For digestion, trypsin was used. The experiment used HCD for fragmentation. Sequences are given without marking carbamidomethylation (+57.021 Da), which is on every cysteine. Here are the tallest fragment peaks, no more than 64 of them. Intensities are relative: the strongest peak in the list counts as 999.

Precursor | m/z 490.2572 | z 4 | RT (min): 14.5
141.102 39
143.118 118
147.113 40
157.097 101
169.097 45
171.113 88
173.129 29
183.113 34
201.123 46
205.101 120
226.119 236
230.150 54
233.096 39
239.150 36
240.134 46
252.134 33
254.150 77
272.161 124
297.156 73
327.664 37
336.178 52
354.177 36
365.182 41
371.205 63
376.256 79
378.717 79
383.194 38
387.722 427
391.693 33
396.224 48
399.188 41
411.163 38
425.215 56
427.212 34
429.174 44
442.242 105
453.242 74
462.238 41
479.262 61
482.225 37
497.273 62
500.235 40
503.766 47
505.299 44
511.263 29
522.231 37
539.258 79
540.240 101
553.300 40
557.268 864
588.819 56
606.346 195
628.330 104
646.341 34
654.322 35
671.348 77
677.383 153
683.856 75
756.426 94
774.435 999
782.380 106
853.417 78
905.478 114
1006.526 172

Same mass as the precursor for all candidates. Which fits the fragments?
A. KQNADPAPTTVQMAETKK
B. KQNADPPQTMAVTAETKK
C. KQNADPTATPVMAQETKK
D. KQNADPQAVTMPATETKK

Answer: D, KQNADPQAVTMPATETKK.

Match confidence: 0.99
Identified fragments: y7 = 774.435 | b5 = 557.268 | y7^2 = 387.722 | PQ internal = 226.119 | y5 = 606.346 | y9 = 1006.526 | y6 = 677.383 | AVT internal = 272.161 | TM-CO internal = 205.101 | AV-CO internal = 143.118 | y8 = 905.478 | b7 = 782.380 | b4 = 442.242 | PATETK internal = 628.330 | b5-NH3 = 540.240 | y7-H2O = 756.426 | AV internal = 171.113 | y7-H2O^2 = 378.717 | y3 = 376.256 | b5-H2O = 539.258 | b8 = 853.417 | AVT-H2O internal = 254.150 | y8^2 = 453.242 | PQA internal = 297.156 | b3 = 371.205 | PQAVT internal = 497.273 | b4-NH3 = 425.215 | y11^2 = 588.819 | TK internal = 230.150 | y9^3 = 336.178 | PQAV internal = 396.224 | y9^2 = 503.766 | b2-NH3 = 240.134 | VT internal = 201.123 | PA internal = 169.097 | y4 = 505.299 | QNAD internal = 429.174 | PATE internal = 399.188 | PATET internal = 500.235 | y1 = 147.113 | y10^2 = 553.300 | PA-CO internal = 141.102 | TM internal = 233.096 | b6^2 = 327.664 | b3-NH3 = 354.177 | b2-H2O = 239.150 | b6 = 654.322 | b8^2 = 427.212 | VT-H2O internal = 183.113 | b7^2 = 391.693 | VT-CO internal = 173.129